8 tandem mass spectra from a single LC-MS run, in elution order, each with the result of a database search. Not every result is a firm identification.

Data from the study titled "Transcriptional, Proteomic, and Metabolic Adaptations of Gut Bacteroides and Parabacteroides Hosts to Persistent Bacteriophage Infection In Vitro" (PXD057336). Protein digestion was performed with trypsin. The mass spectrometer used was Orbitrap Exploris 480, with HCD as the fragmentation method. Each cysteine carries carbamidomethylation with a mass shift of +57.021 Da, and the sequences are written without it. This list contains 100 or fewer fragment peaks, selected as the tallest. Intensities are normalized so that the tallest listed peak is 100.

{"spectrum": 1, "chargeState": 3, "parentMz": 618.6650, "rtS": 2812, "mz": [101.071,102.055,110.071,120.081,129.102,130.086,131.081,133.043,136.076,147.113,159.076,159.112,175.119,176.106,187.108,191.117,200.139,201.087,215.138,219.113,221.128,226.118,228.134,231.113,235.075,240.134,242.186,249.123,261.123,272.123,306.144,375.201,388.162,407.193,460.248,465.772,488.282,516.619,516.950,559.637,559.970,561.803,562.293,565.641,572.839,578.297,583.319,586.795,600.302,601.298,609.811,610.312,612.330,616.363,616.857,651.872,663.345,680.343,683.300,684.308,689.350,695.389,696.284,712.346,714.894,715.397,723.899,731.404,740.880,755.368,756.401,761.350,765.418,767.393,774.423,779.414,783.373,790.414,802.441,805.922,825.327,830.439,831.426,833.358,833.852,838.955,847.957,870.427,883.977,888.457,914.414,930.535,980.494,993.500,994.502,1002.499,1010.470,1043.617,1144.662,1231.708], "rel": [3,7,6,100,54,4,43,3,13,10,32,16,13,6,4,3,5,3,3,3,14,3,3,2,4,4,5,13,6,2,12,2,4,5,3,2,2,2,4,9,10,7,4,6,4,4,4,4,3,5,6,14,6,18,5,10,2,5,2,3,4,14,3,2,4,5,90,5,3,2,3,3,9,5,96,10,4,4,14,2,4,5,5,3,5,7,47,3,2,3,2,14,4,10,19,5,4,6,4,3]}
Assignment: SAFTGSASTIKADKLAER with an M+1 precursor
Confidence: 0.99
Peaks accounted for:
  102.055 imm E
  120.081 imm F
  131.081 a2
  159.076 b2
  175.119 y1
  191.117 int AF-CO
  200.139 int KA
  201.087 int AE
  215.138 int TI
  219.113 int AF
  221.128 int FT-CO
  231.113 int FT-H2O
  242.186 int IK
  249.123 int FT
  306.144 b3
  375.201 y3
  407.193 b4
  465.772 y8^2
  488.282 y4
  516.619 y15^3
  516.950 y15^3 M+1
  565.641 y16^3
  572.839 y10^2
  612.330 p-H2O^3
  651.872 y12^2
  695.389 y13^2
  714.894 y14-H2O^2
  715.397 y14-H2O^2 M+1
  723.899 y14^2
  731.404 y6
  765.418 y15-H2O^2
  774.423 y15^2
  802.441 y7
  831.426 b17-NH3^2
  838.955 y16-H2O^2
  847.957 y16^2
  930.535 y8
  1043.617 y9
  1144.662 y10
  1231.708 y11

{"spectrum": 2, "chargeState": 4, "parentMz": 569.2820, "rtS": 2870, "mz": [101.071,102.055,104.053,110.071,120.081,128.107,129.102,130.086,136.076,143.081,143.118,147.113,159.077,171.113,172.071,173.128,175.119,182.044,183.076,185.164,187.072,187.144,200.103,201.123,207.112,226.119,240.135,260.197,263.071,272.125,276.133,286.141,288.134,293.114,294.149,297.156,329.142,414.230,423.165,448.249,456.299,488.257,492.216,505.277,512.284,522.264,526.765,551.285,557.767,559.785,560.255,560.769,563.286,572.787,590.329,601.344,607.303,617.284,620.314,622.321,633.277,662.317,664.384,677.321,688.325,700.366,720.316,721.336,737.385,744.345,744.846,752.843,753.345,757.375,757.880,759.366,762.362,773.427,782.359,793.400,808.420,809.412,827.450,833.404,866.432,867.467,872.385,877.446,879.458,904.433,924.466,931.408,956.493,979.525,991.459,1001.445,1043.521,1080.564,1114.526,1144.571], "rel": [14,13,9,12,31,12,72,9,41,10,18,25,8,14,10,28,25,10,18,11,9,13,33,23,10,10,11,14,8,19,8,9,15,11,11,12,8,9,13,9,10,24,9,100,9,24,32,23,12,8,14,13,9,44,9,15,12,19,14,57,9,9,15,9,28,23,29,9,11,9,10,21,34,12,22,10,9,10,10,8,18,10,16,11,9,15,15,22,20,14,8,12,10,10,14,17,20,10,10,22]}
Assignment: NSKESAAADGVVTSEYITM[Oxidation]KR with an M+1 precursor
Confidence: 0.99
Peaks accounted for:
  102.055 imm E
  104.053 imm M
  136.076 imm Y
  175.119 y1
  272.125 int DGV
  414.230 y6^2
  522.264 y8^2
  572.787 y9^2
  617.284 b6
  622.321 y10^2
  664.384 y5
  688.325 b7
  700.366 y12^2
  757.880 y13^2
  759.366 b8
  793.400 y14^2
  827.450 y6
  931.408 b10
  956.493 y7
  979.525 y8-CH4SO
  1043.521 y8
  1080.564 y9-CH4SO
  1144.571 y9

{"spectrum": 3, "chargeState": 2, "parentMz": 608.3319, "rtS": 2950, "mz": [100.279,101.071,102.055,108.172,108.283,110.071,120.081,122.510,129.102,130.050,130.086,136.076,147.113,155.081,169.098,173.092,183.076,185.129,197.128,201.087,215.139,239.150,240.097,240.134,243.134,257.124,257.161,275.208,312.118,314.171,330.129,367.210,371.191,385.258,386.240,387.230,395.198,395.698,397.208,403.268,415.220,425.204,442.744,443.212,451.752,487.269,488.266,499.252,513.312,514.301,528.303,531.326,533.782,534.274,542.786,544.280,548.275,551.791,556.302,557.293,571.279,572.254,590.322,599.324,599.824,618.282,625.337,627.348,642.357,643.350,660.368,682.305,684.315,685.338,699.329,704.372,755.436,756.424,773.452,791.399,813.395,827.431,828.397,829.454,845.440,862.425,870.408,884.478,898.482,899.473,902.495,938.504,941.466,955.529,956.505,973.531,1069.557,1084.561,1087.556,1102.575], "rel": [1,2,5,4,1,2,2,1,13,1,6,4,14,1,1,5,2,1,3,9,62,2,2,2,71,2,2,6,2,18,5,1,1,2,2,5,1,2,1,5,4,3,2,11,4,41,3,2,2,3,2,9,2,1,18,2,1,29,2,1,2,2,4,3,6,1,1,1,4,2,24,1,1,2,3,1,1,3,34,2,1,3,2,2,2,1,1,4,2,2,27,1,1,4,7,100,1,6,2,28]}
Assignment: IEAELEQQKK
Confidence: 0.99
Peaks accounted for:
  101.071 imm Q
  102.055 imm E
  129.102 y1-H2O
  130.086 y1-NH3
  147.113 y1
  173.092 int EA-CO
  183.076 int EA-H2O
  201.087 int EA
  215.139 a2
  243.134 b2
  257.124 int QQ
  257.161 int QK
  275.208 y2
  312.118 int EAE-H2O
  314.171 b3
  330.129 int EAE
  371.191 int LEQ
  385.258 y3-H2O
  386.240 y3-NH3
  387.230 y6^2
  403.268 y3
  415.220 a4
  425.204 b4-H2O
  442.744 y7-H2O^2
  443.212 b4
  451.752 y7^2
  487.269 y8^2
  499.252 int LEQQ
  513.312 y4-H2O
  514.301 y4-NH3
  528.303 a5
  531.326 y4
  542.786 y9-H2O^2
  551.791 y9^2
  556.302 b5
  599.324 p-H2O^2
  599.824 p-NH3^2
  642.357 y5-H2O
  660.368 y5
  685.338 b6
  755.436 y6-H2O
  756.424 y6-NH3
  773.452 y6
  813.395 b7
  884.478 y7-H2O
  902.495 y7
  941.466 b8
  955.529 y8-H2O
  956.505 y8-NH3
  973.531 y8
  1069.557 b9
  1084.561 y9-H2O
  1102.575 y9

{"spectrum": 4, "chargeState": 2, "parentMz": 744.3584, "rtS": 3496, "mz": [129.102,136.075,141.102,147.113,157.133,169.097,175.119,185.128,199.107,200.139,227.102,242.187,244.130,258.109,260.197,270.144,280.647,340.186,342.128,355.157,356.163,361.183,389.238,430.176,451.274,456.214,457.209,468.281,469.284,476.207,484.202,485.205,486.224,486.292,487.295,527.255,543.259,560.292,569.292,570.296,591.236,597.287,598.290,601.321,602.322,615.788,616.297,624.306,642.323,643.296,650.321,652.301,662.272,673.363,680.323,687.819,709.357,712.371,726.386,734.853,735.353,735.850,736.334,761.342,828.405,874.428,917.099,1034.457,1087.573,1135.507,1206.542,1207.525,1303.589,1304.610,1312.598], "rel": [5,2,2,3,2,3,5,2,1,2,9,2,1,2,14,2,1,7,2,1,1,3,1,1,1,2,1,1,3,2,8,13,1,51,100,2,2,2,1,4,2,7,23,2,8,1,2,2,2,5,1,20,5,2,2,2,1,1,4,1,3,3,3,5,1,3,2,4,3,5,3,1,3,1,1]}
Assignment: IAPATCLVADN[Deamidated]GER
Confidence: 0.99
Peaks accounted for:
  157.133 a2
  175.119 y1
  185.128 b2
  361.183 y3
  476.207 y4
  591.236 y5
  643.296 y12-H2O^2
  652.301 y12^2
  662.272 y6
  687.819 y13^2
  735.353 p-H2O^2
  735.850 p-NH3^2
  761.342 y7
  874.428 y8
  1034.457 y9
  1135.507 y10
  1206.542 y11
  1303.589 y12

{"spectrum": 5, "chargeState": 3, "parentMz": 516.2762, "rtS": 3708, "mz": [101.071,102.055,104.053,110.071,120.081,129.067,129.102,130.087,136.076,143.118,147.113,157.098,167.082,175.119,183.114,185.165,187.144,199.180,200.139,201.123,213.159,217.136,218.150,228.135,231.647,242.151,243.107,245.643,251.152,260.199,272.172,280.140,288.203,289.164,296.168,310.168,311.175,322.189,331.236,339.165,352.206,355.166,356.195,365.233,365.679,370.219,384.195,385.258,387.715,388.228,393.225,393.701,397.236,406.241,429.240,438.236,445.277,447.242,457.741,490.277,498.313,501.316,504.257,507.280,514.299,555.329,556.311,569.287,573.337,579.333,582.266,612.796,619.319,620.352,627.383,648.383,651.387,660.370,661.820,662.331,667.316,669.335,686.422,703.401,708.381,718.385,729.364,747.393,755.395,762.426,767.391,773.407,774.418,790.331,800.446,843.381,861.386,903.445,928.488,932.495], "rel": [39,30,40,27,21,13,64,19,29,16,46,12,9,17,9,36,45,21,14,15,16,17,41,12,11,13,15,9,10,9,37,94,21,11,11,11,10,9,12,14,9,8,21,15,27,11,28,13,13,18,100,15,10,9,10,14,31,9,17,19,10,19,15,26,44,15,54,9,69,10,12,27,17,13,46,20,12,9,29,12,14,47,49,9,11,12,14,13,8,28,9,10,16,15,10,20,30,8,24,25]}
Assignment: AAHLPEQ[Ammonia-loss]MIQNIAK
Confidence: 0.70
Peaks accounted for:
  101.071 imm Q
  102.055 imm E
  104.053 imm M
  110.071 imm H
  129.102 y1-H2O
  130.087 y1-NH3
  147.113 y1
  200.139 y2-H2O
  201.123 y2-NH3
  218.150 y2
  245.643 b5^2
  280.140 b3
  310.168 b6^2
  322.189 int AHL
  331.236 y3
  356.195 int IQN
  365.233 a4
  365.679 b7^2
  393.225 b4
  445.277 y4
  490.277 b5
  556.311 y5-NH3
  569.287 y10-NH3^2
  573.337 y5
  619.319 b6
  686.422 y6
  800.446 y7-NH3
  843.381 b8-H2O
  861.386 b8
  928.488 y8

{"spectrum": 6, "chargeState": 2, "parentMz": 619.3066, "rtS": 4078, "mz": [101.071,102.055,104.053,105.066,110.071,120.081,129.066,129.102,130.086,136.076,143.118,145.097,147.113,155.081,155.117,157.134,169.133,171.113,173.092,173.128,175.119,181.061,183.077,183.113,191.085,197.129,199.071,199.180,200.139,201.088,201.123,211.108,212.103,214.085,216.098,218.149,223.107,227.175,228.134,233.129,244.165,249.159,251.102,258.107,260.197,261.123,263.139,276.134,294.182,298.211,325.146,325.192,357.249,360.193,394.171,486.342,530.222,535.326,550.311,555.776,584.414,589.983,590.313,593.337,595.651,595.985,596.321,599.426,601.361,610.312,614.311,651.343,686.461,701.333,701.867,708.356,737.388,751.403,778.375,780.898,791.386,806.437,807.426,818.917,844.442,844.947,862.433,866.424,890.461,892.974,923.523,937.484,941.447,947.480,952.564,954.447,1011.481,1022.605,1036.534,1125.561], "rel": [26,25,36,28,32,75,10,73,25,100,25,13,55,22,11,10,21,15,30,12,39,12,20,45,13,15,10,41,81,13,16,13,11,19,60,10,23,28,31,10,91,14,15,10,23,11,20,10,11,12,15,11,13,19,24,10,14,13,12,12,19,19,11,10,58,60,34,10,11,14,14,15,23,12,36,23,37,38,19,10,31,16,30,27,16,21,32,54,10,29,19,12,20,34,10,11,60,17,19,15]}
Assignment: EAGLDSEFQLK with an M+1 precursor
Confidence: 0.90
Peaks accounted for:
  101.071 imm Q
  102.055 a1
  120.081 imm F
  129.102 y1-H2O
  130.086 y1-NH3
  147.113 y1
  173.092 a2
  183.077 b2-H2O
  201.088 b2
  258.107 b3
  260.197 y2
  535.326 y4
  751.403 y6
  866.424 y7
  1036.534 y9

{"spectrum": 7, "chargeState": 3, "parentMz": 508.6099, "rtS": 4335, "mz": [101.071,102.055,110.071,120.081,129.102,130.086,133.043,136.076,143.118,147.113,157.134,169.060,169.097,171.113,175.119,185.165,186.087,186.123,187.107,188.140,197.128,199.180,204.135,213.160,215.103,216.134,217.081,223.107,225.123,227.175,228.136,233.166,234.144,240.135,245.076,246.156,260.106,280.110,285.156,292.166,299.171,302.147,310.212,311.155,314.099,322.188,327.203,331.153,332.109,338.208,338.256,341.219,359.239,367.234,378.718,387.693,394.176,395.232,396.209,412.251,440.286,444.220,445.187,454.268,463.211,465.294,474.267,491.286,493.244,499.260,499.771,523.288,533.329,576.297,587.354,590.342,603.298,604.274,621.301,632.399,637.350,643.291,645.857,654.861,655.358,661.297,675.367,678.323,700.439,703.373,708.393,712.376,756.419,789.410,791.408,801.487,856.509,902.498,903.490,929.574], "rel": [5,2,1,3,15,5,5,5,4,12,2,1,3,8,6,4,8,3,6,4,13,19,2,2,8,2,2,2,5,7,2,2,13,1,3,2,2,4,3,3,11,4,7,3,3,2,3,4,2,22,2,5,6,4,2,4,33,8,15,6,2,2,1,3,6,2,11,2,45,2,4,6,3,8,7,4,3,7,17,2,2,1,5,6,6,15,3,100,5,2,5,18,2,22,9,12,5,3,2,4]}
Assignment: VDESYKTLIDIAR with an M+1 precursor
Confidence: 0.99
Peaks accounted for:
  102.055 imm E
  136.076 imm Y
  175.119 y1
  187.107 a2
  215.103 b2
  246.156 y2
  359.239 y3
  465.294 y8^2
  474.267 y4
  587.354 y5
  590.342 y10^2
  645.857 y11-H2O^2
  654.861 y11^2
  655.358 y11^2 M+1
  700.439 y6
  703.373 y12-H2O^2
  712.376 y12^2
  801.487 y7
  929.574 y8

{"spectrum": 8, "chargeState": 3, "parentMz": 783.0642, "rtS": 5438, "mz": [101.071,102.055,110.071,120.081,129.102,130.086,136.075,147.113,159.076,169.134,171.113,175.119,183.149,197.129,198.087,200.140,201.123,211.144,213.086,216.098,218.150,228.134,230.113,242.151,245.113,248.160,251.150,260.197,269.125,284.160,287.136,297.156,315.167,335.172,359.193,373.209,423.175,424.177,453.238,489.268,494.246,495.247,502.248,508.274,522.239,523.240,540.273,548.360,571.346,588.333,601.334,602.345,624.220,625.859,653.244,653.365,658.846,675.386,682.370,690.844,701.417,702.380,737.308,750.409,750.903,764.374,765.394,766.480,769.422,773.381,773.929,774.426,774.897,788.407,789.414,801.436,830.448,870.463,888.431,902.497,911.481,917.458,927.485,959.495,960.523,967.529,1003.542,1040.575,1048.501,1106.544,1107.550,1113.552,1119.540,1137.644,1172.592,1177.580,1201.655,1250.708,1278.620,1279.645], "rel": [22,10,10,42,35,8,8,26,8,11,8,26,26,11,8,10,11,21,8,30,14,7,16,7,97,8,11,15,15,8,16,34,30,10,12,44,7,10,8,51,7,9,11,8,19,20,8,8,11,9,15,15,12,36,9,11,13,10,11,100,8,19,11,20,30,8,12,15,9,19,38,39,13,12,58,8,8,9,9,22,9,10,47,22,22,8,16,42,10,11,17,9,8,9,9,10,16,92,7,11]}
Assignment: GTQLGTITGVD[Dehydrated]GDFTLSNVPSSAK
Confidence: 0.35
Competing matches: GTQLGTITGVDGD[Dehydrated]FTLSNVPSSAK, 0.35; GTQLGTIT[Dehydrated]GVDGDFTLSNVPSSAK, 0.10; GTQLGT[Dehydrated]ITGVDGDFTLSNVPSSAK, 0.05
These differ only in where the modification sits.
Peaks accounted for, assuming the first:
  101.071 imm Q
  120.081 imm F
  129.102 y1-H2O
  130.086 y1-NH3
  147.113 y1
  159.076 b2
  200.140 y2-H2O
  201.123 y2-NH3
  218.150 y2
  269.125 b3-H2O
  287.136 b3
  489.268 y5
  540.273 b6-H2O
  588.333 y6
  653.365 b7-H2O
  702.380 y7
  789.414 y8
  902.497 y9
  911.481 b10-NH3
  1003.542 y10